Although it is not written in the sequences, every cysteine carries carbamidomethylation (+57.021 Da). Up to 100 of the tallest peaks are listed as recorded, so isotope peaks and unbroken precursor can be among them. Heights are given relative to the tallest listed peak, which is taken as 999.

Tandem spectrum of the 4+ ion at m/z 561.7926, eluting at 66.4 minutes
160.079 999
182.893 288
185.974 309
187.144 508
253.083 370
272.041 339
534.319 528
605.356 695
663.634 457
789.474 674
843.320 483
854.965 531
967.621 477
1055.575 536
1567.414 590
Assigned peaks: {"534.319": "y4", "605.356": "y5", "789.474": "y7"}
Shortlist:
1) MTDQLHETLDSALALALHHK (30%)
2) MTDQLHETLDSAIALALHHK (30%)
These differ only by I and L, which have the same mass.
Precursor neutral mass: 2243.141 Da

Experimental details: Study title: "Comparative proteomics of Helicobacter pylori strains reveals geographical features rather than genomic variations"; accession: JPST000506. The sample: organism: Helicobacter pylori. Protease for the digest: trypsin.